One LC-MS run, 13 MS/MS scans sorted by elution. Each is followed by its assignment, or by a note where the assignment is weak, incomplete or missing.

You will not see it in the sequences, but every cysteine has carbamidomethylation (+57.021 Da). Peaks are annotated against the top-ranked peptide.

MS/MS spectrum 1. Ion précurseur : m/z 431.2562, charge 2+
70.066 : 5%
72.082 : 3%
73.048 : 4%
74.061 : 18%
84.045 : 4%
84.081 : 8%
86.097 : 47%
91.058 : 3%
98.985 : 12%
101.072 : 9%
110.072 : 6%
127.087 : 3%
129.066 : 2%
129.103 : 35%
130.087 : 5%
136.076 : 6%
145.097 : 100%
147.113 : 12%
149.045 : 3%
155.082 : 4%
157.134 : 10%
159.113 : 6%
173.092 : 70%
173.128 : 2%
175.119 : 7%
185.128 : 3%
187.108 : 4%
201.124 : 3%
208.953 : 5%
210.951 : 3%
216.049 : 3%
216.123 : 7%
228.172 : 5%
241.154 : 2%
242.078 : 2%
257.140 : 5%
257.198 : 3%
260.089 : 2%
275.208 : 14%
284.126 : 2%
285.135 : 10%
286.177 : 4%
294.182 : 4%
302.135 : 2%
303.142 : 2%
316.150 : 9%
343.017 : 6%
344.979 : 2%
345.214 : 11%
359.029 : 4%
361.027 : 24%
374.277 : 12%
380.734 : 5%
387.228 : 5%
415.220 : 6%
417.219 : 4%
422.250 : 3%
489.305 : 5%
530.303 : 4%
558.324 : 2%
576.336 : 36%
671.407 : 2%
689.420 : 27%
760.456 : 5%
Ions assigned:
147.113 y1 +K
275.208 y2 +K
374.277 y3 +V
489.305 y4 +D
576.336 y5 +S
689.420 y6 +I
345.214 y6(2+)
760.456 y7 +A
380.734 y7(2+)
173.092 b2 +TA
286.177 b3 +I
129.103 y1-H2O
130.087 y1-NH3
257.198 y2-H2O
558.324 y5-H2O
671.407 y6-H2O
155.082 b2-H2O
74.061 a1
145.097 a2
422.250 precursor-H2O(2+)
157.134 int. AI-CO
173.128 int. IS-CO
185.128 int. AI
201.124 int. IS
228.172 int. VK
284.126 int. SDV-H2O
302.135 int. SDV
316.150 int. ISD
415.220 int. ISDV
72.082 immonium V
84.081 immonium K-NH3
86.097 immonium L/I
Candidate: TAISDVKK
Assignment confidence: very high, 99%
Chemical formula: C37H68N10O13
Calculated mass: 860.4967 Da
Intensity explained: 74%

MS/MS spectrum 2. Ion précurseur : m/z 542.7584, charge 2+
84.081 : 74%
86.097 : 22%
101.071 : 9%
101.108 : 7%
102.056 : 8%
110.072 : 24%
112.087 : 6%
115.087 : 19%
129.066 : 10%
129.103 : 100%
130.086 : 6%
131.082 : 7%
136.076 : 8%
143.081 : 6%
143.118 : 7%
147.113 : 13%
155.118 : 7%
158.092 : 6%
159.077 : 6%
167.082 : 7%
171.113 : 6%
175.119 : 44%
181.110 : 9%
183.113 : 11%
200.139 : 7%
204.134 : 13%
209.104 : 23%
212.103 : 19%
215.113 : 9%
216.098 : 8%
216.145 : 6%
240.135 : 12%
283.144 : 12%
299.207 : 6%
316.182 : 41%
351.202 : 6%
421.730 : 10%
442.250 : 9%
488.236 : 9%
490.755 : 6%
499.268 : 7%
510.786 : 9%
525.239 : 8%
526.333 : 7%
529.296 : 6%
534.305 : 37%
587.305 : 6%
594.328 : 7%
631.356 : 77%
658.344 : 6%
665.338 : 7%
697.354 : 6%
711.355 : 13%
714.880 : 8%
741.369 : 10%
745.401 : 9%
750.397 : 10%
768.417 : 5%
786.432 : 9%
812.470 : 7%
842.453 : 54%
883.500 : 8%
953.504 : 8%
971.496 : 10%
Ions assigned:
147.113 y1 +K
204.134 y2 +G
351.202 y3 +F
594.328 y6 +ATA
741.369 y7 +M[Oxidation]
129.066 b2 +GA
216.098 b3 +S
129.103 y1-H2O
130.086 y1-NH3
101.071 a2
84.081 immonium K-NH3
101.108 immonium K
Candidate: GASQM[Oxidation]ATAFGK
Assignment confidence: high, 90%
Chemical formula: C45H73N13O16S
Calculated mass: 1083.5019 Da
Intensity explained: 28%
Probably co-isolated: KAVTEKEPNPPVYR, charge 3, m/z 543.30; its peaks: y1 175.119, b2 200.139, b3 299.207, b5 529.296, y4 534.305, y5 631.356, y6 745.401, y7 842.453, y8 971.496

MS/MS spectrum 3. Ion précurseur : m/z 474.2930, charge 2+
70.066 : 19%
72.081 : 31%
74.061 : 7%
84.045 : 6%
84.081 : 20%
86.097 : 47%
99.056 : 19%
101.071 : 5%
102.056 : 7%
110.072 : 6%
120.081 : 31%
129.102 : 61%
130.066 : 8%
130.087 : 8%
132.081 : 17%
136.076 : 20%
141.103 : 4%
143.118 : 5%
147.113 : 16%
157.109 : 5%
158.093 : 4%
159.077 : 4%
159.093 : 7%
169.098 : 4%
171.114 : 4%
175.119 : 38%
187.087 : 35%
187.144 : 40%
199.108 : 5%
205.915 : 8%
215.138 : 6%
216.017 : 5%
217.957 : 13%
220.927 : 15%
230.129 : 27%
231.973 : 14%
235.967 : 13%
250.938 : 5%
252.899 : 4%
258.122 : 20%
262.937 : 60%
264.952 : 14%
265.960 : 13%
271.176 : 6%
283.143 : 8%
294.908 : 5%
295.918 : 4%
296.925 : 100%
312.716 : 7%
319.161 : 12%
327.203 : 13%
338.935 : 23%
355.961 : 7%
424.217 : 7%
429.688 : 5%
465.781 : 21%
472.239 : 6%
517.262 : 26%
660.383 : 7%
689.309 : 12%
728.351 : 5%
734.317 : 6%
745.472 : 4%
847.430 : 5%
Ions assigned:
175.119 y1 +R
660.383 b6
157.109 y1-H2O
158.093 y1-NH3
271.176 y2-NH3
465.781 precursor-NH3(2+)
72.081 immonium V
86.097 immonium L/I
136.076 immonium Y
Candidate: RALGYVIR
Assignment confidence: high, 90%
Chemical formula: C43H74N14O10
Calculated mass: 946.5712 Da
Intensity explained: 18%

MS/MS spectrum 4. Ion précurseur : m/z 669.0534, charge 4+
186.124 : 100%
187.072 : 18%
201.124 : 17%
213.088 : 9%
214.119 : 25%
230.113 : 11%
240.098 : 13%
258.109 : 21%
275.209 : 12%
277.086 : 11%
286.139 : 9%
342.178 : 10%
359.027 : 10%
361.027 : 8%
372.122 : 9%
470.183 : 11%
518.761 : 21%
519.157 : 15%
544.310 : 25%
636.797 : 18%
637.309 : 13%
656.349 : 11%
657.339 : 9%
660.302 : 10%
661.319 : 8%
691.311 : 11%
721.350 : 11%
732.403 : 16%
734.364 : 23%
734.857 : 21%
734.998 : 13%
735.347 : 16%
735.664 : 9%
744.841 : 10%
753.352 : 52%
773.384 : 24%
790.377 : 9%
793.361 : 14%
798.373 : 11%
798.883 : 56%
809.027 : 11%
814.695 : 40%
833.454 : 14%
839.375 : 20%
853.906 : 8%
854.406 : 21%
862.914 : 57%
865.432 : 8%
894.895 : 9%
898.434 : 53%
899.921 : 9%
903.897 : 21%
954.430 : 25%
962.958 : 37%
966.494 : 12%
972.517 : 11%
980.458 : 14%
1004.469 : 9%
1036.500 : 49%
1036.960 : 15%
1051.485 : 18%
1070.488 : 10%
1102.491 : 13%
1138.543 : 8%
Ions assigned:
732.403 y7
833.454 y8 +T
734.364 y13(2+)
798.883 y14(2+) +E
862.914 y15(2+) +Q
898.434 y16(2+) +A
962.958 y17(2+) +E
691.311 y18(3+) +M[Oxidation]
734.998 y19(3+) +M
214.119 b2 +NV
342.178 b3 +Q
790.377 y14-NH3(2+)
853.906 y15-H2O(2+)
854.406 y15-NH3(2+)
954.430 y17-NH3(2+)
186.124 a2
187.072 int. EG
230.113 int. QE-CO
240.098 int. QE-H2O
258.109 int. QE
277.086 int. M[Oxidation]E
Candidate: NVQEMM[Oxidation]EAQEEGREYTGTSRPSK
Assignment confidence: low, 50%
Could also be: NVQEM[Oxidation]MEAQEEGREYTGTSRPSK [low, 45%]
The doubt is over which residue is modified.

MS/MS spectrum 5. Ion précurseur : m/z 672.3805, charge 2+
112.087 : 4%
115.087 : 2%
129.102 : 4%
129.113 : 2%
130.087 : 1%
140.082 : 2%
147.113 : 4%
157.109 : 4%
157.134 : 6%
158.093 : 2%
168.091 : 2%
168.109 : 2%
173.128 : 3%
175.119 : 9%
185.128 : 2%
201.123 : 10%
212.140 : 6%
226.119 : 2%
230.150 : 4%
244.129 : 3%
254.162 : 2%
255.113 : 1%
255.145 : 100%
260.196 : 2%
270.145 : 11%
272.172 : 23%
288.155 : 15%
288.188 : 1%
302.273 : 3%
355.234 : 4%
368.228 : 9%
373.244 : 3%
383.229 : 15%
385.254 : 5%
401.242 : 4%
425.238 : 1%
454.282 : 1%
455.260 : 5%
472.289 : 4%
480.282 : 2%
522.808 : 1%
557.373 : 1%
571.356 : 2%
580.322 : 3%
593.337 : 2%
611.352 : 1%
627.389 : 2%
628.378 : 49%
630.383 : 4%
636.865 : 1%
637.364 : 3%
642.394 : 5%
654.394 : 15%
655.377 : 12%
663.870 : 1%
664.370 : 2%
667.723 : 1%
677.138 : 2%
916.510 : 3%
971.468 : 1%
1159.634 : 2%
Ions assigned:
147.113 y1 +K
260.196 y2 +L
916.510 y8
522.808 y9(2+) +K
1159.634 y10 +D
580.322 y10(2+)
636.865 y11(2+) +I
185.128 b2 +AI
971.468 b9
129.102 y1-H2O
130.087 y1-NH3
157.134 a2
663.870 precursor-NH3(2+)
Candidate: AIDKNQATELLK
Assignment confidence: high, 90%
Chemical formula: C58H102N16O20
Calculated mass: 1342.7456 Da
Intensity explained: 8%

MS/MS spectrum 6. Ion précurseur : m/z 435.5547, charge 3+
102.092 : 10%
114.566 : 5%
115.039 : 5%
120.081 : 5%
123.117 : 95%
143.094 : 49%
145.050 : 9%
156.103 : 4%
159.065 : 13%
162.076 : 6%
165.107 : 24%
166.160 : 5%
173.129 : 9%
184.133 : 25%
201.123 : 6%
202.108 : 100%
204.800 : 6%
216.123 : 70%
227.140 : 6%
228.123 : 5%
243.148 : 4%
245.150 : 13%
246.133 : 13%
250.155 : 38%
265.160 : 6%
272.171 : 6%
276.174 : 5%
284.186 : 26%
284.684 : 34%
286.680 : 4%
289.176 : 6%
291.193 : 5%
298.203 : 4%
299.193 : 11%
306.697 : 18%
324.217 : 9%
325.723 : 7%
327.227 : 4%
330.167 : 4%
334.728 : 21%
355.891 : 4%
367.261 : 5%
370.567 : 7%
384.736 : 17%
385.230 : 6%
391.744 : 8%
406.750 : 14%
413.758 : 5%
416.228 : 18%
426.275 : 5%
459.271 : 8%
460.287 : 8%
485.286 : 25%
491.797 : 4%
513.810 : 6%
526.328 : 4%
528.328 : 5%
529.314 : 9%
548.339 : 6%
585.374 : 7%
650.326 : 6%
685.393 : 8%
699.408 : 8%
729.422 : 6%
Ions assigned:
650.326 y6
201.123 b2 +TV
330.167 b3 +E
173.129 a2
120.081 immonium F
Candidate: TVEVPEPSFGSR
Assignment confidence: high, 90%
Chemical formula: C57H89N15O20
Calculated mass: 1303.6408 Da
Intensity explained: 3%

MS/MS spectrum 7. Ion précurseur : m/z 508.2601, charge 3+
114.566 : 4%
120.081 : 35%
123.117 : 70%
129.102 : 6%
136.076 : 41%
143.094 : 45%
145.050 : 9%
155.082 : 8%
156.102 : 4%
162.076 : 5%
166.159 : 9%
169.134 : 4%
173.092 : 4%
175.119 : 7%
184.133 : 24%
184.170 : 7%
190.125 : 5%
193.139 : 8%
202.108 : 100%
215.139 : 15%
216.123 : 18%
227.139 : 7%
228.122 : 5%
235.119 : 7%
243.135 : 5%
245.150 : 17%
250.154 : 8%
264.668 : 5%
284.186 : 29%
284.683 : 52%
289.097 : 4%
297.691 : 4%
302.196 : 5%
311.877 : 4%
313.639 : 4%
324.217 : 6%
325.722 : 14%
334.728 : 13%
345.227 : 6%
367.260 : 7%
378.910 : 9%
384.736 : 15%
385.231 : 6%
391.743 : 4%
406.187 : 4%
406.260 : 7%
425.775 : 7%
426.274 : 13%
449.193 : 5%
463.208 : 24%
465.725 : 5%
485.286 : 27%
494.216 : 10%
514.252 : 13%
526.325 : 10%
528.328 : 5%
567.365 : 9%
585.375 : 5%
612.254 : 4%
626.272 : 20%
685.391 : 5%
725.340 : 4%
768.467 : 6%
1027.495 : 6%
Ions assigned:
175.119 y1 +R
345.227 y3 +LG
465.725 y8(2+)
1027.495 y9 +P
514.252 y9(2+)
243.135 b2 +LE
215.139 a2
120.081 immonium F
Candidate: LEGPVPHEFGDLGR
Assignment confidence: high, 90%
Chemical formula: C68H103N19O21
Calculated mass: 1521.7576 Da
Intensity explained: 11%

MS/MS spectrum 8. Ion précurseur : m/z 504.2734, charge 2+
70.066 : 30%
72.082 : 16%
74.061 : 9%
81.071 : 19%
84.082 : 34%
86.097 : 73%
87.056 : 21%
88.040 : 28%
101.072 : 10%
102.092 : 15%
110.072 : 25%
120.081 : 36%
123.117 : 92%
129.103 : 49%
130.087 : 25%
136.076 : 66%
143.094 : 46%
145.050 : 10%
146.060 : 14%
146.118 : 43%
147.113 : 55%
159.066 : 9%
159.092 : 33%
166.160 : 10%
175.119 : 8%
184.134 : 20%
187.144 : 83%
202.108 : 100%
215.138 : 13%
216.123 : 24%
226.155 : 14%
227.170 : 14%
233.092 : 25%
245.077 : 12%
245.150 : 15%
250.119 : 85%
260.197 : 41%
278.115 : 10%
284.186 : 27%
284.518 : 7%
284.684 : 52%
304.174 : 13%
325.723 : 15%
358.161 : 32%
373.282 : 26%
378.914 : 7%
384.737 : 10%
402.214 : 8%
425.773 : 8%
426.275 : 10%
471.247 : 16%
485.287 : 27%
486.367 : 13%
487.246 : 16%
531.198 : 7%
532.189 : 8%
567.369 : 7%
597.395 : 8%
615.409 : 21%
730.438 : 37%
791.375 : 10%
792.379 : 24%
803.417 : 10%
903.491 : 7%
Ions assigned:
147.113 y1 +K
260.197 y2 +L
373.282 y3 +L
486.367 y4 +I
615.409 y5 +E
730.438 y6 +D
278.115 b2 +NY
129.103 y1-H2O
130.087 y1-NH3
597.395 y5-H2O
87.056 a1
250.119 a2
358.161 int. DEI
471.247 int. DEIL
84.082 immonium K-NH3
86.097 immonium L/I
88.040 immonium D
136.076 immonium Y
Candidate: NYDEILLK
Assignment confidence: very high, 99%
Chemical formula: C46H74N10O15
Calculated mass: 1006.5335 Da
Intensity explained: 39%

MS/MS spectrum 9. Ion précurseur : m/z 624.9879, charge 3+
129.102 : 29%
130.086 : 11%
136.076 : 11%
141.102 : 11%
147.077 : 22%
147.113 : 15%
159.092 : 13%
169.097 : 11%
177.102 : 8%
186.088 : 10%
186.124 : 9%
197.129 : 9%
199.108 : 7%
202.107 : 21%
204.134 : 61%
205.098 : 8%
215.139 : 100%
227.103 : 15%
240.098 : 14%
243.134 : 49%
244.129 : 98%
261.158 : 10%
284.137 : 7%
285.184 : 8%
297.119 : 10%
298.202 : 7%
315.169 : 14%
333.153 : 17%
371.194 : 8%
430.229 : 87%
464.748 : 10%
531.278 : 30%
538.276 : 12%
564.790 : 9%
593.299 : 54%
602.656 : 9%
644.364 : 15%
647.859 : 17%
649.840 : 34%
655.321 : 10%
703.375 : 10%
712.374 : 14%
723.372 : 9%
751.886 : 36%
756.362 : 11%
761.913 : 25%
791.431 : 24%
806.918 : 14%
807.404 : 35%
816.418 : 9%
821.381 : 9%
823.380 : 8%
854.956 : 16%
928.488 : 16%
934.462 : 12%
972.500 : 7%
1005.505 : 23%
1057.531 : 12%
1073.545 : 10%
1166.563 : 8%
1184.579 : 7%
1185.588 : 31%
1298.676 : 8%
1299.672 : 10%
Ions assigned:
147.113 y1 +K
204.134 y2 +G
430.229 y4 +PE
531.278 y5 +T
644.364 y6 +L
791.431 y7 +F
928.488 y8 +H
464.748 y8(2+)
1057.531 y9 +E
564.790 y10(2+) +A
1185.588 y11 +G
593.299 y11(2+)
1298.676 y12 +L
649.840 y12(2+)
723.372 y13(2+) +F
751.886 y14(2+) +G
243.134 b2 +LE
371.194 b3 +Q
816.418 b8
129.102 y1-H2O
130.086 y1-NH3
186.124 y2-H2O
315.169 y3-H2O
807.404 y15-NH3(2+)
215.139 a2
177.102 int. GF-CO
186.088 int. QG
199.108 int. TP
205.098 int. GF
227.103 int. PE
261.158 int. FL
333.153 int. QGF
1299.672 y12+i
Candidate: LEQGFLGAEHFLTPEGK
Assignment confidence: very high, 99%
Chemical formula: C86H129N21O26
Calculated mass: 1871.9418 Da
Intensity explained: 63%

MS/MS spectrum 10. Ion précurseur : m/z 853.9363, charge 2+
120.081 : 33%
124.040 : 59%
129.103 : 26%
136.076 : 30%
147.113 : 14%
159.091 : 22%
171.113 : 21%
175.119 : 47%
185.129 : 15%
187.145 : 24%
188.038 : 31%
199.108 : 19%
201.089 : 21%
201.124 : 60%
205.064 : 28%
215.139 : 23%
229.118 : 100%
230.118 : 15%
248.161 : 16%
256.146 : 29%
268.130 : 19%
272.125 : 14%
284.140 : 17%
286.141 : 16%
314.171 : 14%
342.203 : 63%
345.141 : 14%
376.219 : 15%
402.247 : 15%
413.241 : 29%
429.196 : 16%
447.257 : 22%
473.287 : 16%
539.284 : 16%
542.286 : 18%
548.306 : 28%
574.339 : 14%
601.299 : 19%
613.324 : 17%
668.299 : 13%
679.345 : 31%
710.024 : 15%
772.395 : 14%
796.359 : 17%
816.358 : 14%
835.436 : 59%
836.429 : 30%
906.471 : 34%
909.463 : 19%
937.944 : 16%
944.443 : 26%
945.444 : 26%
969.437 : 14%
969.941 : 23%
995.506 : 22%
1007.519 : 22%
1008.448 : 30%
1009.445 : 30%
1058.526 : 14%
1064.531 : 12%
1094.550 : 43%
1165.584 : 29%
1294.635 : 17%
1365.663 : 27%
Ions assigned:
147.113 y1 +K
248.161 y2 +T
376.219 y3 +Q
447.257 y4 +A
548.306 y5 +T
679.345 y6 +M
835.436 y8 +GV
906.471 y9 +A
1007.519 y10 +T
1094.550 y11 +S
1165.584 y12 +A
1294.635 y13 +E
1365.663 y14 +A
229.118 b2 +DL
342.203 b3 +I
413.241 b4 +A
542.286 b5 +E
613.324 b6 +A
129.103 y1-H2O
201.124 a2
272.125 int. AEA
314.171 int. IAE
Candidate: DLIAEASTAGVMTAQTK
Assignment confidence: very high, 99%
Chemical formula: C71H123N19O27S
Calculated mass: 1705.8557 Da
Intensity explained: 43%

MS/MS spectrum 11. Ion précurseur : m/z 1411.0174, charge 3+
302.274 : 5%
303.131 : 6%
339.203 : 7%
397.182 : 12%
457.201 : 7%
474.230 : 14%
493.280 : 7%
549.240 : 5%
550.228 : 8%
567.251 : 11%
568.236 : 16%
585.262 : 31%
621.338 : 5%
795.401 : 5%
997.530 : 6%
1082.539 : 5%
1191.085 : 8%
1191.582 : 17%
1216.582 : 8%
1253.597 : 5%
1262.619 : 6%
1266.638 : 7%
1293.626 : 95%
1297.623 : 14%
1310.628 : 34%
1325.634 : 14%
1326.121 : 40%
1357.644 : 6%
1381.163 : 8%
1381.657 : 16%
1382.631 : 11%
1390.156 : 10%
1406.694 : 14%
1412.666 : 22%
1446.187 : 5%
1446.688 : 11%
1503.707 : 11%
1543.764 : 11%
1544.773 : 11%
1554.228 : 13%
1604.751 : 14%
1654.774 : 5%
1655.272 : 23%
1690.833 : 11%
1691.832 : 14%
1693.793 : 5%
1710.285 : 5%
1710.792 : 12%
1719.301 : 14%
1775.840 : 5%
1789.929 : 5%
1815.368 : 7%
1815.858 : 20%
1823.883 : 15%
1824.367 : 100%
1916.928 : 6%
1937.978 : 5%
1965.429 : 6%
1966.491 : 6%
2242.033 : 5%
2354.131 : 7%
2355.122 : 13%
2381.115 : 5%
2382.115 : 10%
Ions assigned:
1082.539 y9
1293.626 y11 +PN
1406.694 y12 +I
1543.764 y13 +H
1690.833 y14 +F
1789.929 y15 +V
2381.115 y20
1191.085 y20(2+)
1325.634 y23(2+) +GPD
1446.187 y25(2+) +LQ
1654.774 y29(2+)
1823.883 y32(2+) +PIQ
303.131 b3 +STN
457.201 b5 +PG
585.262 b6 +Q
795.401 b8 +PI
1381.163 y24-NH3(2+)
1710.285 y30-NH3(2+)
1815.368 y32-NH3(2+)
567.251 b6-H2O
568.236 b6-NH3
339.203 int. QPI
397.182 int. NPGQ
621.338 int. PGQPIQ
1191.582 y20(2+)+i
1381.657 y24-NH3(2+)+i
1446.688 y25(2+)+i
1544.773 y13+i
1691.832 y14+i
1710.792 y30-NH3(2+)+i
1815.858 y32-NH3(2+)+i
2382.115 y20+i
Candidate: STNPGQPIQTTTNLQGPDGCNLFVFHIPNTMTNEALFR
Assignment confidence: high, 90%
Chemical formula: C184H284N52O59S2
Calculated mass: 4230.0263 Da
Intensity explained: 49%

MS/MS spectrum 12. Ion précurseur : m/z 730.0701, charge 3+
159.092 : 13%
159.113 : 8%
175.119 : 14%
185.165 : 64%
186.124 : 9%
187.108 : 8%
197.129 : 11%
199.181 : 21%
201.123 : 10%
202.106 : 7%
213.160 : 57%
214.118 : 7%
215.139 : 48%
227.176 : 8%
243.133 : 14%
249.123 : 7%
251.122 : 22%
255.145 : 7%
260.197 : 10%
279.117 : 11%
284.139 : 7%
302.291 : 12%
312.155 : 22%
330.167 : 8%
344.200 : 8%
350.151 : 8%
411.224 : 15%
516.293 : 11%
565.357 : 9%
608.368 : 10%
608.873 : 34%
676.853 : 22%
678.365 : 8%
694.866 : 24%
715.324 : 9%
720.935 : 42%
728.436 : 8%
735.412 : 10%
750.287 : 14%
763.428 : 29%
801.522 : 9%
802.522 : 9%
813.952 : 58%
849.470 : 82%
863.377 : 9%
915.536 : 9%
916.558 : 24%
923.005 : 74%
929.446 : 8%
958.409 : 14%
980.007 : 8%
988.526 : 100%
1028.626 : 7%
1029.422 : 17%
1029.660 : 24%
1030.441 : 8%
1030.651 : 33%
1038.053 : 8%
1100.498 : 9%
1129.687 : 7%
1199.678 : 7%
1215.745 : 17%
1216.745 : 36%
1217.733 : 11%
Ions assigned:
175.119 y1 +R
516.293 y4 +PFP
763.428 y13(2+)
813.952 y14(2+) +T
849.470 y15(2+) +A
923.005 y16(2+) +F
988.526 y17(2+) +M
1038.053 y18(2+) +V
213.160 b2 +LV
344.200 b3 +M
255.145 y2-NH3
980.007 y17-NH3(2+)
185.165 a2
215.139 int. IE-CO
243.133 int. IE
251.122 int. MF-CO
279.117 int. MF
350.151 int. MFA
Candidate: LVMFATGIENIRDVIPFPR
Assignment confidence: very high, 99%
Chemical formula: C101H162N26O26S
Calculated mass: 2187.1874 Da
Intensity explained: 50%

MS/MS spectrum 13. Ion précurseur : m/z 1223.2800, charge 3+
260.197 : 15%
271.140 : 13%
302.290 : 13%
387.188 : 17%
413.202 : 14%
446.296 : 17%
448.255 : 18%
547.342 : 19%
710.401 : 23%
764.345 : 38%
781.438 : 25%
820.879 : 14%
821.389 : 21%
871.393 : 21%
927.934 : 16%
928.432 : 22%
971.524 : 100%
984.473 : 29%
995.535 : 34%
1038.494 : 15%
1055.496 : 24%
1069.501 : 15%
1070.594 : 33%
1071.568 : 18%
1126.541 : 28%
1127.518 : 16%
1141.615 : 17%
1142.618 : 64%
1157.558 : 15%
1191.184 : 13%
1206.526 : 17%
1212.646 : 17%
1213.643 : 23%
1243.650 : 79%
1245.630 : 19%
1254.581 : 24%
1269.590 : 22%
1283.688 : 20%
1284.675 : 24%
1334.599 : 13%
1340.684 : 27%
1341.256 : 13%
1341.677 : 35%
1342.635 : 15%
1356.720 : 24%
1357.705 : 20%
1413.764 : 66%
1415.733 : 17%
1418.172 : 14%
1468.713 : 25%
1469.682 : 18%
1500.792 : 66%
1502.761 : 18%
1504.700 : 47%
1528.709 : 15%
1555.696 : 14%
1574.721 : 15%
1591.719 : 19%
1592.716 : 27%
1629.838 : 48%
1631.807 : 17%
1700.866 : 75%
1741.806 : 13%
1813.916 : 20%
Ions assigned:
260.197 y2 +LK
446.296 y4 +SV
547.342 y5 +T
710.401 y6 +Y
781.438 y7 +A
995.535 y9 +DV
1142.618 y10 +F
1243.650 y11 +T
1356.720 y12 +L
1413.764 y13 +G
1500.792 y14 +S
1629.838 y15 +E
1700.866 y16 +A
1069.501 b10
1269.590 b12 +EA
1468.713 b14 +AQ
1555.696 b15 +S
1741.806 b17 +GE
871.393 b17(2+)
927.934 b18(2+) +L
984.473 b19(2+) +I
271.140 int. AAQ
387.188 int. SGEL
413.202 int. PLSD
928.432 b18(2+)+i
Candidate: DVPLSDKGQEEAAQSGELIAESGLTFDVAYTSVLK
Assignment confidence: very high, 99%
Chemical formula: C160H255N39O59
Calculated mass: 3666.8152 Da
Intensity explained: 47%

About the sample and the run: The origin of the sample is Ectocarpus siliculosus. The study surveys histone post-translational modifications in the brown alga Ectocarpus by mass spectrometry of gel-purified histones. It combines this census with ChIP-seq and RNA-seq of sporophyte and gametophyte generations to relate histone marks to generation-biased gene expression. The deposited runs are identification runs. Sample conditions: strain: Ec32; material: histones from isolated nuclei; extract: acid-extracted histones, SDS-PAGE gel band, protease digest. Enzymatic digestion was performed using trypsin. The fragmentation method was HCD, and the measurements were made on Q Exactive HF-X.